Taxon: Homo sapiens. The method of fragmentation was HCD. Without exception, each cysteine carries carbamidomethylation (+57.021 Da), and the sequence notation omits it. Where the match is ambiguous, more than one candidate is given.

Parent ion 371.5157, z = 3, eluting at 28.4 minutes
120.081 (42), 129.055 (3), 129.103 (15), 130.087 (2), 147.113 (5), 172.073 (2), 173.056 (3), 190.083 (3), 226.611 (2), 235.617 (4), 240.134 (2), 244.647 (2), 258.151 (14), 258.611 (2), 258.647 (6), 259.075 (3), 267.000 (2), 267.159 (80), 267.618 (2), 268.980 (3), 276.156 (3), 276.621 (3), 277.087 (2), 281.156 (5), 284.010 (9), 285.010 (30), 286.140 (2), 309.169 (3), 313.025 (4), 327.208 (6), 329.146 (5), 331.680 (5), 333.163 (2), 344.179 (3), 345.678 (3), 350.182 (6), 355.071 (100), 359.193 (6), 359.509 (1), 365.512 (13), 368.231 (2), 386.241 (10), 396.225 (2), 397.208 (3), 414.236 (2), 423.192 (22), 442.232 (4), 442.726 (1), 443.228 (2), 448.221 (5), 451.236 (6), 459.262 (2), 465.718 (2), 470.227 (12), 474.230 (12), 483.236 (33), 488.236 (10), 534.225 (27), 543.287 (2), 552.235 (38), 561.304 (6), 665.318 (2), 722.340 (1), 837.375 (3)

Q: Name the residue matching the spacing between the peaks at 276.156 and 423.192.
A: The gap comes to 147.036. The residue that fits is methionine (M) with oxidation, residue mass 147.035.

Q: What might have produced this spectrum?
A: FKDGLEM(ox)EK (99%)

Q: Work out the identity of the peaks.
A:
- 120.081: imm F
- 129.103: y1-H2O
- 130.087: y1-NH3
- 147.113: y1
- 267.618: y4-H2O 2+
- 276.156: y2
- 276.621: y4 2+
- 281.156: b5 2+
- 286.140: DGL internal
- 333.163: y5 2+
- 345.678: b6 2+
- 350.182: precursor-CH4SO 3+
- 359.193: y3-CH4SO
- 365.512: precursor-H2O 3+
- 414.236: KDGL internal
- 423.192: y3
- 448.221: b4
- 451.236: y8-CH4SO 2+
- 474.230: y8-H2O 2+
- 483.236: y8 2+
- 488.236: y4-CH4SO
- 534.225: y4-H2O
- 552.235: y4
- 561.304: b5
- 665.318: y5
- 722.340: y6
- 837.375: b7

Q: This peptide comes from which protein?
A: Translationally-controlled tumor protein (TPT1, P13693), residues 163 to 171.

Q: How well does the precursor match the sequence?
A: m/z (calc) = 371.5146; error = +3.0 ppm.